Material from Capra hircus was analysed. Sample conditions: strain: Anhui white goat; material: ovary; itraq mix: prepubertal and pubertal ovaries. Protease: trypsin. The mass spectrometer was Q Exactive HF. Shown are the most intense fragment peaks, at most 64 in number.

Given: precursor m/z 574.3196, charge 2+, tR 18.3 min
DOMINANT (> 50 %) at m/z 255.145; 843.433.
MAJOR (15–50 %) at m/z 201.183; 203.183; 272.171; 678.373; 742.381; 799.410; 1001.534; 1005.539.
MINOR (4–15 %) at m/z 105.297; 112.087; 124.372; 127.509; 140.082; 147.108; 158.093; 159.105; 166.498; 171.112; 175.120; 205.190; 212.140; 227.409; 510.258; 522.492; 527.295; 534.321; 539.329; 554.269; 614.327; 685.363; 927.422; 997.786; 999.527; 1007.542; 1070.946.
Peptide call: [iTRAQ8plex]-TGASGPTPR
Reliability: very high
PTMs: an iTRAQ 8-plex tag on the N-terminus; Molecular formula: C41[13C]7H82N15[15N]O16; Calculated monoisotopic mass: 1146.6300 Da; Mass error: -4.7 ppm; Bonds covered: 7 of 8; Observed mass: 1146.625 Da; Order taken from the database: P6-T7
Identified fragments: R-NH3 immonium 112.087; y1-NH3 158.093; y1 175.120; y2-NH3 255.145; y2 272.171; y5 527.295; b3 534.321; y6 614.327; b5 678.373; y7 685.363; y8 742.381